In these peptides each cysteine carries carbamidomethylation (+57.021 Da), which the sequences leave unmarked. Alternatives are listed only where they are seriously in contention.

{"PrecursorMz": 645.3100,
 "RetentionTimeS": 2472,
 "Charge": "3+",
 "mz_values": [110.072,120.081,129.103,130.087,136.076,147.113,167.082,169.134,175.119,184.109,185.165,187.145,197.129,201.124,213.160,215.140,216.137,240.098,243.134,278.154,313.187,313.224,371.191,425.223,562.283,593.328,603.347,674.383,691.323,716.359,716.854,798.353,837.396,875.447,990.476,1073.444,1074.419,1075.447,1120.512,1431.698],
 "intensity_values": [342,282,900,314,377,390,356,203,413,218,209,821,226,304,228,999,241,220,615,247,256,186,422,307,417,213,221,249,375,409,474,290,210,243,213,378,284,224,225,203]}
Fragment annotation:
* 110.07 = immonium H
* 120.08 = immonium F
* 129.10 = y1-H2O
* 130.09 = y1-NH3
* 147.11 = y1
* 215.14 = a2
* 216.14 = internal SK
* 243.13 = b2
* 278.15 = y2
* 313.19 = internal PSK
* 371.19 = b3
* 425.22 = y3
* 562.28 = y4
* 691.32 = y5
* 716.36 = y12++
* 837.40 = y14-NH3++
* 875.45 = y7
* 990.48 = y8
* 1431.70 = y12
Interpretation: LEQMPSKEDAIEHFMK picked at isotope +1
Certainty: 90%
Close rivals: n/a
Modified residues: none; Molecular formula: C84H133N21O27S2; Theoretical neutral mass: 1931.9121 Da; Explained intensity: 54%; Measured neutral mass: 1932.908 Da (M+1 peak)

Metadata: Source species: Homo sapiens. Proteins were proteolysed with trypsin. Precursor fragmentation: HCD.